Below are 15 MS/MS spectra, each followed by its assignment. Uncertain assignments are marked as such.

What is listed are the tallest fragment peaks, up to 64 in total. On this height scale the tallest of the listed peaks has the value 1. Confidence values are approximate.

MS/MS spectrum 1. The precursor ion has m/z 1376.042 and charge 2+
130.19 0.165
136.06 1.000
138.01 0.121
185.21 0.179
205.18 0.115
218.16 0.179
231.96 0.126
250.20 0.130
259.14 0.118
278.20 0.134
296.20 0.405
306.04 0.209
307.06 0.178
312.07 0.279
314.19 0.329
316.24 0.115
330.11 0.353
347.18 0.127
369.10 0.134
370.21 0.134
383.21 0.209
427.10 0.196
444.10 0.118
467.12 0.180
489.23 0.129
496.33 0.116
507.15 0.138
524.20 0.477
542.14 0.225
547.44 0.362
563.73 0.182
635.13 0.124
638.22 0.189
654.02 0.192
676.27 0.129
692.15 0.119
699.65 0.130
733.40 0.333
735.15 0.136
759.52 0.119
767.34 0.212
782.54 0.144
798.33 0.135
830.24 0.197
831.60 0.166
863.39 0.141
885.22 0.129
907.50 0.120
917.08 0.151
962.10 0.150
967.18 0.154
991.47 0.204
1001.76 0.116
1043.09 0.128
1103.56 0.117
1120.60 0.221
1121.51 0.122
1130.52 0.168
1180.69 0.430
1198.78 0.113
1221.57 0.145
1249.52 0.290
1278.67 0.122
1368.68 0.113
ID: none found

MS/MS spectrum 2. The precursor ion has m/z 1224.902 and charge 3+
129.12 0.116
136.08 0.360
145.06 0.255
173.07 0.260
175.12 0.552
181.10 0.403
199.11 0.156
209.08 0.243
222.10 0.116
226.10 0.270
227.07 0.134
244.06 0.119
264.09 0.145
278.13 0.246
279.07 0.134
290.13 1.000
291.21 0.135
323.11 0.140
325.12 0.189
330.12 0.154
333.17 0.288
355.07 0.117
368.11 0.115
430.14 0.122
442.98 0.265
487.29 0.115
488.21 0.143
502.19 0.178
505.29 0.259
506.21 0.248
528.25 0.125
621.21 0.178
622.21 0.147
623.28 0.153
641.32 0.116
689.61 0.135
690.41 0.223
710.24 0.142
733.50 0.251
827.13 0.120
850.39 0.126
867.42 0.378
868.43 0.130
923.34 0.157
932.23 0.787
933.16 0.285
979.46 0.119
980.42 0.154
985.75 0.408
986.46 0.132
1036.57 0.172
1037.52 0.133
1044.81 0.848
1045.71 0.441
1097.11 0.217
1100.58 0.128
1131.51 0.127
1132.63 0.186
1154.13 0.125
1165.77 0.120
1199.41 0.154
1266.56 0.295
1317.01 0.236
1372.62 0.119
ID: TAST[Phospho]PT[Phospho]PPQTGGSLEPQPNGESPQVAVIIRPDDR [0.45]; alternatively TAS[Phospho]TPT[Phospho]PPQTGGSLEPQPNGESPQVAVIIRPDDR [0.15]; alternatively TAS[Phospho]T[Phospho]PTPPQTGGSLEPQPNGESPQVAVIIRPDDR [0.10]; alternatively TAST[Phospho]PTPPQT[Phospho]GGSLEPQPNGESPQVAVIIRPDDR [0.05]; alternatively something else [0.25]
Positional isomers that this scan does not fully resolve.
Fragment annotation for the first candidate:
175.12 y(1)
290.13 y(2)
502.19 y(4)
442.98 y(7)^2+
733.50 y(13)^2+
932.23 y(17)^2+
1044.81 y(19)^2+
1165.77 y(21)^2+
1266.56 y(24)^2+
1317.01 y(25)^2+
985.75 y(28)^3+
173.07 b(2)
1199.41 b(11)
867.42 y(7)-17
1036.57 y(9)-18
621.21 b(6)-98
145.06 a(2)
641.32 y(5)-17 or y(11)^2+
868.43 y(7)-17 13C
1037.52 y(9)-18 13C

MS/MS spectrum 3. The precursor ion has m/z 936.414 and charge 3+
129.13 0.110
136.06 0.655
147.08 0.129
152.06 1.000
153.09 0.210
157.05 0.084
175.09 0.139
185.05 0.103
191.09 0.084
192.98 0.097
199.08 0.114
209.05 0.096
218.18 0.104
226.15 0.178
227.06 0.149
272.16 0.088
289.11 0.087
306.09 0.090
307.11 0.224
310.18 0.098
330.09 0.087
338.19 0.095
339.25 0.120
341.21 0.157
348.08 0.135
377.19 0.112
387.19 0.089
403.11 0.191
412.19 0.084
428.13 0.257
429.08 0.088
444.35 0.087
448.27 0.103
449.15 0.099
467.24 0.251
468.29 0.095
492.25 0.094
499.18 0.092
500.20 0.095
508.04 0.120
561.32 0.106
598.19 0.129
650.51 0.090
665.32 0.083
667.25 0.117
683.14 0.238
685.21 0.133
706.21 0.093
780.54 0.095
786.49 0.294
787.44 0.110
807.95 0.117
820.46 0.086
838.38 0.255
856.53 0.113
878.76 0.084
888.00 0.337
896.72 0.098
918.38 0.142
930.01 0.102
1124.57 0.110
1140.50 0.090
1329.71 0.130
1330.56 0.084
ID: none found

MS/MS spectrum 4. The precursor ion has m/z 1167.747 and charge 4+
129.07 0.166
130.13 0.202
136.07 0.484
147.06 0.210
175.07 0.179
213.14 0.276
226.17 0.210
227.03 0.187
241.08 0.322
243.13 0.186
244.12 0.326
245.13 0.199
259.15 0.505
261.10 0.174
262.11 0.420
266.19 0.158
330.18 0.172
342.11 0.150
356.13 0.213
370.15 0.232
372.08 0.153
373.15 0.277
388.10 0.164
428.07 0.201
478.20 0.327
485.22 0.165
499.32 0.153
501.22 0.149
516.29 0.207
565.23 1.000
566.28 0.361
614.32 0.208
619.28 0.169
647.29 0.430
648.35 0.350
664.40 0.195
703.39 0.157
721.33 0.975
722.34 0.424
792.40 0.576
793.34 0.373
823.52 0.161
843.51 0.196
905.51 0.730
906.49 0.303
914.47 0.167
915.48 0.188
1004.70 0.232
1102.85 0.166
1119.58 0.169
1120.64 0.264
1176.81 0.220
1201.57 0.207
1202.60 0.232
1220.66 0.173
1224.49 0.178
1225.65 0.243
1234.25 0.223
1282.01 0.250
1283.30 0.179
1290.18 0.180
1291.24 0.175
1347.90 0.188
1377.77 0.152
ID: HQLHMPVATADES[Phospho]PTS[Phospho]EGEEEELLLEEEEEDVLAGVSSEDK [0.45]; alternatively HQLHMPVATADES[Phospho]PT[Phospho]SEGEEEELLLEEEEEDVLAGVSSEDK [0.25]; alternatively HQLHMPVAT[Phospho]ADES[Phospho]PTSEGEEEELLLEEEEEDVLAGVSSEDK [0.15]; alternatively HQLHMPVATADESPT[Phospho]S[Phospho]EGEEEELLLEEEEEDVLAGVSSEDK [0.05]
Positional isomers that this scan does not fully resolve.
From protein: MPN domain-containing protein (Mpnd, Q3TV65) | Protein's organism: Mus musculus
Fragment annotation for the first candidate:
147.06 y(1)
262.11 y(2)
478.20 y(4)
565.23 y(5)
664.40 y(6)
721.33 y(7)
792.40 y(8)
905.51 y(9)
1119.58 y(11)
1377.77 y(13)
266.19 b(2)
516.29 b(4)
647.29 b(5)
843.51 b(7)
914.47 b(8)
1201.57 b(11)
1283.30 b(22)^2+
129.07 y(1)-18
130.13 y(1)-17
244.12 y(2)-18
703.39 y(7)-18
1234.25 b(22)-98^2+
619.28 a(5)
373.15 y(3)-18 or b(6)^2+
499.32 b(4)-17 or b(9)-18^2+
566.28 y(5) 13C
722.34 y(7) 13C
793.34 y(8) 13C
906.49 y(9) 13C

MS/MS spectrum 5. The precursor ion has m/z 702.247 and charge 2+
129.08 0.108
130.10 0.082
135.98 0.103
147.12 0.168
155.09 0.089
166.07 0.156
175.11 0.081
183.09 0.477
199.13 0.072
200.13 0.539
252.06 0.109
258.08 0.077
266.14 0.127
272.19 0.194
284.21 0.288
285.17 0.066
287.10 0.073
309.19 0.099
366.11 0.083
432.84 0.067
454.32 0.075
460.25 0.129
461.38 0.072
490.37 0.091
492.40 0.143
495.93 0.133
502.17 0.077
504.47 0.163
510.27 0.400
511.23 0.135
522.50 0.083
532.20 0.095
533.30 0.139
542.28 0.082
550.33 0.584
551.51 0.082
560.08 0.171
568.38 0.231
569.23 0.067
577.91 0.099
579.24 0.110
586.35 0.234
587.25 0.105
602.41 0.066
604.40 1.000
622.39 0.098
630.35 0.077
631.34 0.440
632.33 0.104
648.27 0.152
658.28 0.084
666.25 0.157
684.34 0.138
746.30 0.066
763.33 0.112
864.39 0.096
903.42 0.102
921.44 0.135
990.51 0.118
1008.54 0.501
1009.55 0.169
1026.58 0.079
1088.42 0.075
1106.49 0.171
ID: AQSGTDS[Phospho]S[Phospho]PEHK [0.80]; alternatively AQSGT[Phospho]DSS[Phospho]PEHK [0.10]
Positional isomers that this scan does not fully resolve.
From protein: Serine/arginine repetitive matrix protein 2 (Srrm2, Q8BTI8) | Protein's organism: Mus musculus
Fragment annotation for the first candidate:
147.12 y(1)
284.21 y(2)
510.27 y(4)
200.13 b(2)
287.10 b(3)
129.08 y(1)-18
266.14 y(2)-18
579.24 y(5)-98
746.30 y(6)-98
550.33 y(9)-18^2+
1106.49 y(10)-98
183.09 b(2)-17
542.28 b(6)-18
532.20 a(6)
511.23 y(4) 13C

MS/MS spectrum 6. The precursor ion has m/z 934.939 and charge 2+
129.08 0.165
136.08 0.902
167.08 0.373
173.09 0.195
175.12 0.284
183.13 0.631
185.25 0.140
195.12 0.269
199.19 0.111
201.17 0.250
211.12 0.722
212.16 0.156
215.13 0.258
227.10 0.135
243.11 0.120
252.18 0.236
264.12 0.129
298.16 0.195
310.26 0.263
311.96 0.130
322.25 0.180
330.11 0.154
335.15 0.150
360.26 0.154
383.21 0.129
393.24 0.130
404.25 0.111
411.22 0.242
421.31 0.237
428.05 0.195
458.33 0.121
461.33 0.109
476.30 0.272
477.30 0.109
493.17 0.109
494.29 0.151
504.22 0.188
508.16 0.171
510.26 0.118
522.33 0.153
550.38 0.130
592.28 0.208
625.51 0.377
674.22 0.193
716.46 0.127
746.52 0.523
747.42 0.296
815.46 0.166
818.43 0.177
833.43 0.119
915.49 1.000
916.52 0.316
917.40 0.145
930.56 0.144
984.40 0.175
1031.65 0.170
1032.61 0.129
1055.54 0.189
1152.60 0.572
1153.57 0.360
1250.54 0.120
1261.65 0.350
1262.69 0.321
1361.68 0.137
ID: AEPLVTETDS[Phospho]PVEVFR [0.70]; alternatively AEPLVTET[Phospho]DSPVEVFR [0.25]
Positional isomers that this scan does not fully resolve.
From protein: Neurensin-2 (Nrsn2, Q5HZK2) | Protein's organism: Mus musculus
Fragment annotation for the first candidate:
175.12 y(1)
322.25 y(2)
421.31 y(3)
550.38 y(4)
746.52 y(6)
201.17 b(2)
298.16 b(3)
411.22 b(4)
510.26 b(5)
404.25 y(3)-17
815.46 y(7)-98
930.56 y(8)-98
1261.65 y(11)-98
183.13 b(2)-18
393.24 b(4)-18
173.09 a(2)
383.21 a(4)
747.42 y(6) 13C
1262.69 y(11)-98 13C

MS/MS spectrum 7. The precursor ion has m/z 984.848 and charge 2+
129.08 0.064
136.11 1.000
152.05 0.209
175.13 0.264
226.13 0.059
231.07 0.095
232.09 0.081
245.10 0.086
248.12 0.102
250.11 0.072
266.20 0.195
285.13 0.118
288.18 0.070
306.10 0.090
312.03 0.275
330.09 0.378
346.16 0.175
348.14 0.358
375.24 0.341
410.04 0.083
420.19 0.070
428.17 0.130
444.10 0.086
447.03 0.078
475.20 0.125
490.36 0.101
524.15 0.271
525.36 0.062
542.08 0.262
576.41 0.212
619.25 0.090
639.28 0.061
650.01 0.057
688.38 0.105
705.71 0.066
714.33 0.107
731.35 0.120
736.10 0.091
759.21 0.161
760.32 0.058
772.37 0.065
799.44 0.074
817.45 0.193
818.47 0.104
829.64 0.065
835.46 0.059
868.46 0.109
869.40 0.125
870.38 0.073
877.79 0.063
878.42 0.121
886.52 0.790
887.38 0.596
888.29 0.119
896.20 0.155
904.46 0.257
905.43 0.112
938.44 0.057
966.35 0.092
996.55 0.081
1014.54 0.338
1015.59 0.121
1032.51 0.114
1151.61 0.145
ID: DDDEFHKS[Phospho]ES[Phospho]EDSIR [0.99]
From protein: Sodium channel protein type 1 subunit alpha (Scn1a, A2APX8) | Protein's organism: Mus musculus | Order taken from the database: F5-H6, K7-S10
Fragment annotation:
175.13 y(1)
288.18 y(2)
375.24 y(3)
490.36 y(4)
619.25 y(5)
231.07 b(2)
346.16 b(3)
475.20 b(4)
759.21 b(6)
688.38 y(6)-98
817.45 y(7)-98
878.42 y(14)-98^2+
869.40 b(7)-18
447.03 a(4)
731.35 a(6) or b(11)-18^2+
760.32 b(6) 13C
818.47 y(7)-98 13C

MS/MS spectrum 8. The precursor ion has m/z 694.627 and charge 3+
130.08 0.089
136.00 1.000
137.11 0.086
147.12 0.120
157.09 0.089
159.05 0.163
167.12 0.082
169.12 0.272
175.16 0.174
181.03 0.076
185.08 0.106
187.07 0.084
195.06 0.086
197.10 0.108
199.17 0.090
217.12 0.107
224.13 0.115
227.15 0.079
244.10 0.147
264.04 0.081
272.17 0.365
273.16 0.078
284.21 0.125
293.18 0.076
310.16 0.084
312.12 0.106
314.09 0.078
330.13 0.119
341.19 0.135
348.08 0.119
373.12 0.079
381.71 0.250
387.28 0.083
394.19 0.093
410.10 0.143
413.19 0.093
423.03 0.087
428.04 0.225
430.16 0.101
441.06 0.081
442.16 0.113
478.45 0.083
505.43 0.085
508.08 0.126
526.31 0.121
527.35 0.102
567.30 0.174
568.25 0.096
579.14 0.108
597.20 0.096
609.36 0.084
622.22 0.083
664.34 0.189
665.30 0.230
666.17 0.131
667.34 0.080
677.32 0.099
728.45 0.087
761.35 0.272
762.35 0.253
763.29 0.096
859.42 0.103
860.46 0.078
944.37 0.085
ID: GSPVSEIGWET[Phospho]PPPES[Phospho]PR [0.60]; alternatively GS[Phospho]PVSEIGWETPPPES[Phospho]PR [0.30]
Positional isomers that this scan does not fully resolve.
From protein: Beta-1-syntrophin (Sntb1, Q99L88) | Protein's organism: Mus musculus
Fragment annotation for the first candidate:
175.16 y(1)
272.17 y(2)
568.25 y(4)
665.30 y(5)
762.35 y(6)
859.42 y(7)
157.09 y(1)-18
567.30 y(5)-98
664.34 y(6)-98
761.35 y(7)-98
224.13 b(3)-18
341.19 b(4) or y(3)-98
159.05 immonium W
666.17 y(5) 13C

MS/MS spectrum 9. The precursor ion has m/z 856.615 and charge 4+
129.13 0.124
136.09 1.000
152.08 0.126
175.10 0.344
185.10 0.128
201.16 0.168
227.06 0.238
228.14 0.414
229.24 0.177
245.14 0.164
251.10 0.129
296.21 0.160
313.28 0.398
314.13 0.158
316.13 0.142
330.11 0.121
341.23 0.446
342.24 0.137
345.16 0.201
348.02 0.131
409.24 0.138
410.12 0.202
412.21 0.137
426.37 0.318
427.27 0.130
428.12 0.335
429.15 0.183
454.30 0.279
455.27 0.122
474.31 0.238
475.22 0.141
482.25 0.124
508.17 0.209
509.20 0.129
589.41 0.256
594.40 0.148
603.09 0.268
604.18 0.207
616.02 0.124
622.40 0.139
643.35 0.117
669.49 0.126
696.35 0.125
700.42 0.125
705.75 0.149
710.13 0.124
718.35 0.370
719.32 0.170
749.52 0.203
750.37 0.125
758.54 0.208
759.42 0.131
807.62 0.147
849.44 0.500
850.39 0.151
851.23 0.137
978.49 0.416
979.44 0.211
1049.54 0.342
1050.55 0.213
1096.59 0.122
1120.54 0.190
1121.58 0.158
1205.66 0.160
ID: none found

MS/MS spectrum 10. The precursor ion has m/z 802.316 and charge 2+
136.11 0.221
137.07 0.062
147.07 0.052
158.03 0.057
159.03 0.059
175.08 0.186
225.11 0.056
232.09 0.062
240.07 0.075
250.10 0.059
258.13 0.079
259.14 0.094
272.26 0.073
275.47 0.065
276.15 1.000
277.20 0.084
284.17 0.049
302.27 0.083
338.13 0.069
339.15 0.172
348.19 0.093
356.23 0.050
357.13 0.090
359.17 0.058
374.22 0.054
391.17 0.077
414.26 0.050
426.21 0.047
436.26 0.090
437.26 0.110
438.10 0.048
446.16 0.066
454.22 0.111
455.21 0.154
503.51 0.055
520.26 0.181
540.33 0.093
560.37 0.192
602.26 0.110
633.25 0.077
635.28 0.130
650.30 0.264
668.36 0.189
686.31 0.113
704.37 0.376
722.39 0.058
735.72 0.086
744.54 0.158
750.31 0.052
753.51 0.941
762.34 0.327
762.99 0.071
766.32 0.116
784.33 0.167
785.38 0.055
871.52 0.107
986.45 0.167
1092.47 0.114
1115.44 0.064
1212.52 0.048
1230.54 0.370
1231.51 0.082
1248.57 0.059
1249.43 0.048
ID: ASVRGS[Phospho]SEDDEDTR [0.55]; alternatively ASVRGSS[Phospho]EDDEDTR [0.40]
Positional isomers that this scan does not fully resolve.
From protein: LEM domain-containing protein 2 (Lemd2, Q6DVA0) | Protein's organism: Mus musculus
Fragment annotation for the first candidate:
175.08 y(1)
276.15 y(2)
391.17 y(3)
520.26 y(4)
635.28 y(5)
750.31 y(6)
159.03 b(2)
414.26 b(4)
158.03 y(1)-17
259.14 y(2)-17
374.22 y(3)-17
1092.47 y(10)-98
1248.57 y(11)-98
240.07 b(3)-18
454.22 b(5)-17
540.33 b(6)-98
871.52 b(9)-98
436.26 b(9)-98^2+
986.45 b(10)-98
1230.54 b(12)-98
753.51 precursor-98^2+
1231.51 b(12)-98 13C
1249.43 y(11)-98 13C

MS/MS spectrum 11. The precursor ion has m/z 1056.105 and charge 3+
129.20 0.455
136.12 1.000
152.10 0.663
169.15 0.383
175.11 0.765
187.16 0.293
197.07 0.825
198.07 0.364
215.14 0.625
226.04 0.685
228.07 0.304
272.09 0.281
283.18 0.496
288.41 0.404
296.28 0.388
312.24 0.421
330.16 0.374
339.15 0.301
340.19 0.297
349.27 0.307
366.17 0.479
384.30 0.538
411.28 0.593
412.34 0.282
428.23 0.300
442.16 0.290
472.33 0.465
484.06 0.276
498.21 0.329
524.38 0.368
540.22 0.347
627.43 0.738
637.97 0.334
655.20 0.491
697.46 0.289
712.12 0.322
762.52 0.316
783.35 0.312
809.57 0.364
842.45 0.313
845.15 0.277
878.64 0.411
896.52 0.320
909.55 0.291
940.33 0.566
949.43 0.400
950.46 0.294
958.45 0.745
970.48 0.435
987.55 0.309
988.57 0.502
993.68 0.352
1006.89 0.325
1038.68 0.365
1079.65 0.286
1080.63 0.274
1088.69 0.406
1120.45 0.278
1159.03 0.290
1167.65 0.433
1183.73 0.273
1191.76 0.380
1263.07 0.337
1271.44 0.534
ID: no confident match

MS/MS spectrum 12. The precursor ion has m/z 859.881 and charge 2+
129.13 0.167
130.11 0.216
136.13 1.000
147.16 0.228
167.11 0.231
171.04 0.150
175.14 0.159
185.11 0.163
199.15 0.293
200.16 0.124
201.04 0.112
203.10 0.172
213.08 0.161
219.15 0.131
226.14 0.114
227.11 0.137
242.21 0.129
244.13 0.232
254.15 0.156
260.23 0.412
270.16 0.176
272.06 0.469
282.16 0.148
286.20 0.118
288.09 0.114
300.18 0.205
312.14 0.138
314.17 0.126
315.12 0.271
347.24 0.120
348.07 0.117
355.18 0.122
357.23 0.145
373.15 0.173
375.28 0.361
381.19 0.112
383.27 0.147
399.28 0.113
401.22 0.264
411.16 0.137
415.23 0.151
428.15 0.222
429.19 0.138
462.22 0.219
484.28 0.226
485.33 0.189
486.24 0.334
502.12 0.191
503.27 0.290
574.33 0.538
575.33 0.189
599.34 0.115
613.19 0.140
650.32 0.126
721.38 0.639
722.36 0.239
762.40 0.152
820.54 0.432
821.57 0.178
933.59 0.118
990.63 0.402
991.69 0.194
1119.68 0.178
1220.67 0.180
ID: SDS[Phospho]ETEGLVFAQDLK [0.85]; alternatively S[Phospho]DSETEGLVFAQDLK [0.05]
Positional isomers that this scan does not fully resolve.
From protein: Band 4.1-like protein 1 (Epb41l1, Q9Z2H5) | Protein's organism: Mus musculus | Order taken from the database: S1-D2, S3-E4
Fragment annotation for the first candidate:
147.16 y(1)
260.23 y(2)
375.28 y(3)
503.27 y(4)
574.33 y(5)
721.38 y(6)
820.54 y(7)
933.59 y(8)
990.63 y(9)
1119.68 y(10)
1220.67 y(11)
203.10 b(2)
129.13 y(1)-18
130.11 y(1)-17
242.21 y(2)-18
357.23 y(3)-18
185.11 b(2)-18
272.06 b(3)-98
401.22 b(4)-98
502.12 b(5)-98
175.14 a(2)
575.33 y(5) 13C
722.36 y(6) 13C
821.57 y(7) 13C
991.69 y(9) 13C

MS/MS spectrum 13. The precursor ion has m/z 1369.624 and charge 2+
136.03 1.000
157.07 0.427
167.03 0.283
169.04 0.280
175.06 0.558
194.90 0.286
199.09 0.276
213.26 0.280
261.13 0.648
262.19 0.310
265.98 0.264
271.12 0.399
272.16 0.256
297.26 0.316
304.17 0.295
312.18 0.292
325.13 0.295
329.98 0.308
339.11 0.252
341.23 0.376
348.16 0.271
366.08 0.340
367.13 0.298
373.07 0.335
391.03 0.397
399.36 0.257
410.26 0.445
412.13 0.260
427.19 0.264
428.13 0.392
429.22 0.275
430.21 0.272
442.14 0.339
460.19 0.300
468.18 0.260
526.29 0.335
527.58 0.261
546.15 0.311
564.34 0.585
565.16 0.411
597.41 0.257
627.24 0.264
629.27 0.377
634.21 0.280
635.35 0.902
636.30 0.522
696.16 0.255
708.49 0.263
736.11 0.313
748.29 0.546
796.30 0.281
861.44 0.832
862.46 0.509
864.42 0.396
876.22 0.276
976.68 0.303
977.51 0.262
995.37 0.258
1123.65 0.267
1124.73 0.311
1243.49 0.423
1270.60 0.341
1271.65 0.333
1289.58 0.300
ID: none found

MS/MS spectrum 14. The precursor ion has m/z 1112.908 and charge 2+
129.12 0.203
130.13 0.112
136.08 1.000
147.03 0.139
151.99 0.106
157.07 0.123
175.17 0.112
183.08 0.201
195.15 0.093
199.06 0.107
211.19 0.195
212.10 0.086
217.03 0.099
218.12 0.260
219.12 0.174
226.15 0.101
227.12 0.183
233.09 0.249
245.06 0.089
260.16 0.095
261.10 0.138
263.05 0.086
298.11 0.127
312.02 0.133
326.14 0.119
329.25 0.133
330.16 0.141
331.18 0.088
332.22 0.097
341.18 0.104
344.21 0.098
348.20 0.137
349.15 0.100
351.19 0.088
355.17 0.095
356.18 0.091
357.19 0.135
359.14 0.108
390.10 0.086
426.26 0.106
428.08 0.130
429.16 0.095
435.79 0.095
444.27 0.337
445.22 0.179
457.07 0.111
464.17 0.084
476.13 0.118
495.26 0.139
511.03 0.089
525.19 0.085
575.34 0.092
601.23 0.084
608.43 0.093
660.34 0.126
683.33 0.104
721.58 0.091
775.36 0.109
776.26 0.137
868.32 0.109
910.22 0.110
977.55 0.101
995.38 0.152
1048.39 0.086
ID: unassigned

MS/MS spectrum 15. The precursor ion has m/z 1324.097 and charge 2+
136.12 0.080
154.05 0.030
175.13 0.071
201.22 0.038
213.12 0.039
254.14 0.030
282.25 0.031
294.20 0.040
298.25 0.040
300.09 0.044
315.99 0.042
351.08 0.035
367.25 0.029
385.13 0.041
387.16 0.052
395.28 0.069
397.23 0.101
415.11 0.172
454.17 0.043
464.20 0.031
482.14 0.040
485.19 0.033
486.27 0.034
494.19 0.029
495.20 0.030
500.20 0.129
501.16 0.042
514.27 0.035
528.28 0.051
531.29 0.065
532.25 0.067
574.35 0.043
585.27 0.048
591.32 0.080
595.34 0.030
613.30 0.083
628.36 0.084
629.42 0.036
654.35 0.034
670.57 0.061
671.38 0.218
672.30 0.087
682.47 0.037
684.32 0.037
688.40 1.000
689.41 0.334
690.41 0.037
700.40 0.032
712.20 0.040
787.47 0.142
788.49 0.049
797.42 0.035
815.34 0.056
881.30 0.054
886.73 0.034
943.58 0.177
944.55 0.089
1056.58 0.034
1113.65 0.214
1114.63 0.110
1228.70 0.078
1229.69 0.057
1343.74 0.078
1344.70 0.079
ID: ISDSDIS[Phospho]DYEVDDGIGVVPPVGYR [0.45]; alternatively ISDS[Phospho]DISDYEVDDGIGVVPPVGYR [0.30]; alternatively ISDSDISDY[Phospho]EVDDGIGVVPPVGYR [0.20]
Positional isomers that this scan does not fully resolve.
From protein: Regulating synaptic membrane exocytosis protein 1 (Rims1, Q99NE5) | Protein's organism: Mus musculus
Fragment annotation for the first candidate:
175.13 y(1)
395.28 y(3)
494.19 y(4)
591.32 y(5)
688.40 y(6)
787.47 y(7)
943.58 y(9)
1056.58 y(10)
1113.65 y(11)
1228.70 y(12)
1343.74 y(13)
201.22 b(2)
574.35 y(5)-17
671.38 y(6)-17
298.25 b(3)-18
385.13 b(4)-18
500.20 b(5)-18
613.30 b(6)-18
700.40 b(7)-98
815.34 b(8)-98
136.12 immonium Y
672.30 y(6)-17 13C
689.41 y(6) 13C
788.49 y(7) 13C
944.55 y(9) 13C
1114.63 y(11) 13C
1229.69 y(12) 13C
1344.70 y(13) 13C

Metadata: Taxonomy: Mus musculus. Data were collected on Orbitrap Fusion Lumos. Low-resolution MS/MS; allow 0.5 m/z on fragment masses.